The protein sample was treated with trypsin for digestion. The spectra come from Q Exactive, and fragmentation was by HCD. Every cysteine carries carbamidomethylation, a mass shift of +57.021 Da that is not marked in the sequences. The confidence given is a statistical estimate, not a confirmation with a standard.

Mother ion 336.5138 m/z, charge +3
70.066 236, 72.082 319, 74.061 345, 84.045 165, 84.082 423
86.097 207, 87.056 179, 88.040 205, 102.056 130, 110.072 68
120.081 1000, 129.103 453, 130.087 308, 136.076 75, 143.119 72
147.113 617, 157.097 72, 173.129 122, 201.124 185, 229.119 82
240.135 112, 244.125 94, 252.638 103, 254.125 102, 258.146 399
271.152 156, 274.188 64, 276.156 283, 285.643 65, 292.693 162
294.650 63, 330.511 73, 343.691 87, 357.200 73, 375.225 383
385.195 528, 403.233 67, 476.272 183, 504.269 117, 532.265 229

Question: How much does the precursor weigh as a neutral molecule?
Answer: Using (m/z − 1.00728) × 3, the mass is 1006.520 Da.

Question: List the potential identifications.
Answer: NRNFTVEK - 0.99

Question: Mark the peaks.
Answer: 120.081 Imm-F, 147.113 y1, 385.195 b3, 129.103 y1-18, 84.082 Imm-K-17, 258.146 y2-18, 375.225 y3, 74.061 y1^2, 72.082 Imm-V, 130.087 y1-17, 276.156 y2, 532.265 b4, 201.124 int. TV, 476.272 y4, 87.056 a1, 84.045 Imm-E-18, 271.152 b2, 102.056 Imm-E, 173.129 int. TV-28, 504.269 precursor^2, 254.125 b2-17, 229.119 int. VE, 330.511 precursor-18^3, 357.200 a3

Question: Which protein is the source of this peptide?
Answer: Vinculin (Vcl, Q64727), residues 229 to 236.